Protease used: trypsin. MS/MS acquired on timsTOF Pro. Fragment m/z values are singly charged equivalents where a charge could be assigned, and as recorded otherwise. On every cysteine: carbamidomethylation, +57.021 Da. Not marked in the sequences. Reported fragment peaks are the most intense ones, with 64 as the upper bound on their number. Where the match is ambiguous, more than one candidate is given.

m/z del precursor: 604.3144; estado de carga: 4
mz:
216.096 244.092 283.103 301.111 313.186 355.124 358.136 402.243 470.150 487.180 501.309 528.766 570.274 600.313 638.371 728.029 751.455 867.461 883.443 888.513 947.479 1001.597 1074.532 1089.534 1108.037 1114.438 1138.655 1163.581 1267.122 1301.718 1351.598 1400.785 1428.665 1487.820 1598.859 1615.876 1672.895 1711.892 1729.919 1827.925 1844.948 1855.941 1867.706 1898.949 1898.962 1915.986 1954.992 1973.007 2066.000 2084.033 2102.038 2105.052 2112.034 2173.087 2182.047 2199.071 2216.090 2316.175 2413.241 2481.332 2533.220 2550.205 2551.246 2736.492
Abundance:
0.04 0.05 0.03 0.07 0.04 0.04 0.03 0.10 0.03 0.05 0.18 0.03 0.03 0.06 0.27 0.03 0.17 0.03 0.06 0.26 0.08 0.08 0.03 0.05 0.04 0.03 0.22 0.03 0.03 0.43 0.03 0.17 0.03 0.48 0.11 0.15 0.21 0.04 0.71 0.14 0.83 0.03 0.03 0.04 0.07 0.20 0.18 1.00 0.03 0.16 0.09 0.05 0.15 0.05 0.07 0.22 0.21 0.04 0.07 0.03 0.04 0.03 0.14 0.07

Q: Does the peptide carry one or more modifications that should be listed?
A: No, there is none to report.

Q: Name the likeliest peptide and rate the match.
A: VVNEGADGGQSVYHIHLHVLGGR
Match confidence: 99%
Lower-ranked matches: none

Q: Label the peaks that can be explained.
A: int QS 216.096; int NE 244.092; int NEG-H2O 283.103; int NEG 301.111; b3 313.186; int DGGQ 358.136; y4 402.243; y5 501.309; y6 638.371; y7 751.455; y8 888.513; y9 1001.597; y10 1138.655; y11 1301.718; y12 1400.785; y13 1487.820; y14-NH3 1598.859; y14 1615.876; y15 1672.895; y16 1729.919; y17-NH3 1827.925; y17 1844.948; y18-NH3 1898.962; y18 1915.986; y19-H2O 1954.992; y19 1973.007; y20-H2O 2084.033; y20 2102.038; y21-NH3 2199.071; y21 2216.090

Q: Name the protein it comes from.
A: Adenosine 5'-monophosphoramidase HINT1 (Hint1, P70349), residues 97 to 119.

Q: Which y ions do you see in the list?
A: y4, y5, y6, y7, y8, y9, y10, y11, y12, y13, y14, y15, y16, y17, y18, y19, y20 and y21.